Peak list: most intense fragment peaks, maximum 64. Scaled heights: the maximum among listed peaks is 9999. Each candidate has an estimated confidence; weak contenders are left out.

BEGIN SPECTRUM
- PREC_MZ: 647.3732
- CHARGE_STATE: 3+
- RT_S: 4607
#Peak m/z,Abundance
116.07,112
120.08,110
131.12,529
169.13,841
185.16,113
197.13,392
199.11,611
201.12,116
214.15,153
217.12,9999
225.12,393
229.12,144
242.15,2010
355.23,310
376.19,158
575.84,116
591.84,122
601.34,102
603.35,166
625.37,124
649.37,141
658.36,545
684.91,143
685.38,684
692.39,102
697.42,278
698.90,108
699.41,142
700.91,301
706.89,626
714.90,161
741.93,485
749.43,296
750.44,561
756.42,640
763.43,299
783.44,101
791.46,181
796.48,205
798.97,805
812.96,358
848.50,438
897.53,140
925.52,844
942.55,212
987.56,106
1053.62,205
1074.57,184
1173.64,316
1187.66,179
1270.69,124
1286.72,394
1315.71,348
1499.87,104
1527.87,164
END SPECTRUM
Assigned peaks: 217.12: y2; 242.15: b2; 355.23: b3; 697.42: b5; 796.48: b6; 925.52: b7; 1053.62: b8; 1315.71: b10; 658.36: b10^2; 714.90: b11^2; 1527.87: b12; 812.96: b13^2; 199.11: y2-H2O; 225.12: b2-NH3; 591.84: b9-H2O^2; 214.15: a2; 897.53: a7; 1499.87: a12; 169.13: internal-VP-CO; 197.13: internal-VP; 201.12: internal-VE-CO; 229.12: internal-VE; 376.19: internal-FDL; 120.08: imm(F)
Assignment: LQIWRVEKFDLVPVPT
Confidence: very strong
PTMs: none; Monoisotopic mass: 1939.0931 Da; Explained intensity: 68%; From protein: Gelsolin (GSN, P06396); Location: 68-83; Order not shown by the fragments: L1-Q2, W4-R5, F9-D10, P15-T16

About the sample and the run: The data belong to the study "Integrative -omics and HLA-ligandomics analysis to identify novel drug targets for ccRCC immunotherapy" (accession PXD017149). Organism: Homo sapiens. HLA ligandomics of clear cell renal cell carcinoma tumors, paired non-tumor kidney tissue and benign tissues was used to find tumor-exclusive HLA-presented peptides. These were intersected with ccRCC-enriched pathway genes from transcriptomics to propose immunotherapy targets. Conditions of this sample: material: tumor tissue; clinical group: clear cell renal cell carcinoma; extract: HLA class II peptides (Tü39 and L243 immunoprecipitation). There was no protease digestion in this experiment. Mass spectrometer: LTQ Orbitrap. Fragmentation method: HCD.